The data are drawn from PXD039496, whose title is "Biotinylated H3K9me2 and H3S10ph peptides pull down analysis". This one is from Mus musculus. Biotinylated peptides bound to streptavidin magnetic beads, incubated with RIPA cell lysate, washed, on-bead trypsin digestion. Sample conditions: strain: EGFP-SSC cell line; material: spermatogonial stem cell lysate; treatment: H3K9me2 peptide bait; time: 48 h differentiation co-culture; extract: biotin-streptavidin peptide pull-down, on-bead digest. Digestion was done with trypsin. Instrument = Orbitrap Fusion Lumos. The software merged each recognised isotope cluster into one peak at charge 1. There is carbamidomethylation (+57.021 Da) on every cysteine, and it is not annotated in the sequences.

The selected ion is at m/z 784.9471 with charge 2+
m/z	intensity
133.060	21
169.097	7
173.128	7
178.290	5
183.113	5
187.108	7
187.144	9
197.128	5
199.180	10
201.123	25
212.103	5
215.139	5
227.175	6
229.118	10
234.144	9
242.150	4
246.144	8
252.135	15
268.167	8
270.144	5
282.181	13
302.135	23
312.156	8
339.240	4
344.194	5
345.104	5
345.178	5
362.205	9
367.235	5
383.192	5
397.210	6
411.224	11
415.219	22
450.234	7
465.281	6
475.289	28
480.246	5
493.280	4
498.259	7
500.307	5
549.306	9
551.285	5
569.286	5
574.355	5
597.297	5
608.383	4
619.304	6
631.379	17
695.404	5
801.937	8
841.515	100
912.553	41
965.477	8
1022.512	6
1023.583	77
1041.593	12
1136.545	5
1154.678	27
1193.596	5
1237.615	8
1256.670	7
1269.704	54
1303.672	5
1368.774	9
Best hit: LSVDLT[Formyl]APLGVLQSK 90%
Precursor mass error: -1.6 ppm
Backbone bonds with an ion: 11 of 14
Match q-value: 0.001
From protein: Myb-binding protein 1A (Mybbp1a, Q7TPV4)
Residues the ladder does not order: L1-S2, P8-L9, S14-K15
Peaks accounted for:
- int AP, 169.097
- a2, 173.128
- b2-18, 183.113
- int SV, 187.108
- b2, 201.123
- int DL, 229.118
- y2, 234.144
- int LQ, 242.150
- int PLG, 268.167
- b3-18, 282.181
- int SVD, 302.135
- y3-18, 344.194
- y3-17, 345.178
- y3, 362.205
- int PLGV, 367.235
- b4-18, 397.210
- int LT[Formyl]AP, 411.224
- b4, 415.219
- y4, 475.289
- y5, 574.355
- y6, 631.379
- y8, 841.515
- y9, 912.553
- y10-18, 1023.583
- y10, 1041.593
- y11, 1154.678
- y12, 1269.704
- y13, 1368.774